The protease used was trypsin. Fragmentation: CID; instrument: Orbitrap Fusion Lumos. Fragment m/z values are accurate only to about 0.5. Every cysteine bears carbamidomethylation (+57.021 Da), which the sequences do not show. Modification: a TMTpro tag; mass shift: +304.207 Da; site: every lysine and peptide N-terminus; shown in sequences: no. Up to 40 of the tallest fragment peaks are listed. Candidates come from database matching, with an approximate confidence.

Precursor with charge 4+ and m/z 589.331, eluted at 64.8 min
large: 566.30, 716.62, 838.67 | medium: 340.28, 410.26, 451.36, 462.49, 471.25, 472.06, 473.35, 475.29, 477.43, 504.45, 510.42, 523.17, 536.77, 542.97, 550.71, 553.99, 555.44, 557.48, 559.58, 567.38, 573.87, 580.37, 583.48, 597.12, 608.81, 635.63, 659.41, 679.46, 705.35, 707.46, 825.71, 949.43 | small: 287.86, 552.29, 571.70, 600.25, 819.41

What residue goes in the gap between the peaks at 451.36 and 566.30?
That is a gap of 114.94, so it matches aspartate (D) (residue mass 115.03).

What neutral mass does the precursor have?
Applying (m/z − 1.00728) × 4 yields 2353.295 Da.

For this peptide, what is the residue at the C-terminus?
Lysine, written K.

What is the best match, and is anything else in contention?
ATPMPSRPSTTPFIDK (very high, 99%)

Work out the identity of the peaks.
838.67 → b13^2
566.30 → y2
716.62 → b11^2
451.36 → y1
462.49 → y5^2
567.38 → y2 13C
550.71 → y12^3
340.28 → y3^2
523.17 → b7^2
825.71 → y12^2
707.46 → b11-H2O^2
705.35 → b4
477.43 → b2
679.46 → y3
571.70 → b8^2

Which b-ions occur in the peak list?
b2, b4, b7, b8, b11 and b13.

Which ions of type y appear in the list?
y1, y2, y3, y5 and y12.